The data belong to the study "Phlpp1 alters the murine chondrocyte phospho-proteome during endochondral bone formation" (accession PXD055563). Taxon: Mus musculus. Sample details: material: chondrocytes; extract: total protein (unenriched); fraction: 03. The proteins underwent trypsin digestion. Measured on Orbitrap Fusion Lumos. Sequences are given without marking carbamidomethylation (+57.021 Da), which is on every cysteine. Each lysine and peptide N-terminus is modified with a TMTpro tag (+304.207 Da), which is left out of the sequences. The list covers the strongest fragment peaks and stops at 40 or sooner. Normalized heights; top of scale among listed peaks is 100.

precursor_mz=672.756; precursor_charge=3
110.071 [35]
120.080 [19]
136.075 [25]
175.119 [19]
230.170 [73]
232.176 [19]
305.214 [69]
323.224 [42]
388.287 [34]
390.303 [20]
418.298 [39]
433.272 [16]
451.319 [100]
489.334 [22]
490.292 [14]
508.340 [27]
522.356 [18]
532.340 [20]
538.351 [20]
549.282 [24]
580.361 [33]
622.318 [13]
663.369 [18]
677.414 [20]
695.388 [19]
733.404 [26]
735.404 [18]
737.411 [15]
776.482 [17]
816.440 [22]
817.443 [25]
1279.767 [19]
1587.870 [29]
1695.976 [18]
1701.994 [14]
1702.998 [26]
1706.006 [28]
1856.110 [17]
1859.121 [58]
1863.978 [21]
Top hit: LATSVLKDEK
Assignment confidence: 99%
Runners-up: n/a
Theoretical neutral mass: 2015.2448 Da
Intensity explained: 31%
Cleavages seen: 7 of 9
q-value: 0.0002
Organism: Mus musculus
Neutral mass: 2015.246 Da
Assigned peaks:
110.071 [35] (?)
120.080 [19] (?)
136.075 [25] (?)
175.119 [19] (?)
230.170 [73] (?)
232.176 [19] (?)
305.214 [69] (whole tag)
323.224 [42] (?)
388.287 [34] (?)
390.303 [20] (a1)
418.298 [39] (b1)
433.272 [16] (?)
451.319 [100] (y1)
489.334 [22] (b2)
490.292 [14] (?)
508.340 [27] (?)
522.356 [18] (?)
532.340 [20] (?)
538.351 [20] (?)
549.282 [24] (?)
580.361 [33] (y2)
622.318 [13] (?)
663.369 [18] (?)
677.414 [20] (b4)
695.388 [19] (y3)
733.404 [26] (?)
735.404 [18] (?)
737.411 [15] (?)
776.482 [17] (b5)
816.440 [22] (?)
817.443 [25] (?)
1279.767 [19] (?)
1587.870 [29] (?)
1695.976 [18] (?)
1701.994 [14] (?)
1702.998 [26] (?)
1706.006 [28] (?)
1856.110 [17] (?)
1859.121 [58] (?)
1863.978 [21] (?)